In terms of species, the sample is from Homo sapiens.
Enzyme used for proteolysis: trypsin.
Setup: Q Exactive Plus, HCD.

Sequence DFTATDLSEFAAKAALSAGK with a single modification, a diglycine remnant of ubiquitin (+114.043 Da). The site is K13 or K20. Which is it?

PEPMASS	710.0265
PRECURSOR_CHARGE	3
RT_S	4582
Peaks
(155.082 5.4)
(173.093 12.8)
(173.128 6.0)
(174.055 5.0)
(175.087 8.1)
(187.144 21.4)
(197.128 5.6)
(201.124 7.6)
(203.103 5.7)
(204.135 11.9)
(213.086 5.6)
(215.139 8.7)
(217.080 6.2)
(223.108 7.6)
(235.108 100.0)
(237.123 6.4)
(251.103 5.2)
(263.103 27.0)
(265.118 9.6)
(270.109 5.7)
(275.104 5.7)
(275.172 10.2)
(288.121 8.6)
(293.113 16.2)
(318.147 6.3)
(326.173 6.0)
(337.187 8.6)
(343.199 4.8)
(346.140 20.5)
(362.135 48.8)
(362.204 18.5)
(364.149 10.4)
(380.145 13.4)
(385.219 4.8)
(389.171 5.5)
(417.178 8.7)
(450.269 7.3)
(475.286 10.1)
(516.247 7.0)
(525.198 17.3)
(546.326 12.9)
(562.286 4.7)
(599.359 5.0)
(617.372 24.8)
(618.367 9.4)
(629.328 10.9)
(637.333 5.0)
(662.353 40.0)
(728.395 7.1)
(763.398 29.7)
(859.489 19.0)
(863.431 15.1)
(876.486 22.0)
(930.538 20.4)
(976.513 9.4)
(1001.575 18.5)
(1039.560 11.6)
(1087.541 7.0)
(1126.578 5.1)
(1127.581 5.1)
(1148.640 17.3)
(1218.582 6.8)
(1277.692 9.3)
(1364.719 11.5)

The position is K13, as in DFTATDLSEFAAK[+114.0429]AALSAGK. K13 accounts for y2+ at 204.135, y4+ at 362.204 and y6+ at 546.326, which K20 cannot do.

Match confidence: 0.99
Peak labels: 204.135 y2+, 275.172 y3+, 362.204 y4+, 475.286 y5+, 546.326 y6+, 930.538 y9+, 1001.575 y10+, 1148.640 y11+, 1277.692 y12+, 1364.719 y13+, 263.103 b2+, 364.149 b3+, 173.093 y4-NH3++, 599.359 y7-H2O+, 346.140 b3-H2O+, 417.178 b4-H2O+, 235.108 a2+, 173.128 LS-CO internal, 201.124 LS internal, 270.109 ATD-H2O internal, 288.121 ATD internal, 343.199 AALS internal, 385.219 AAK[+114.0429] internal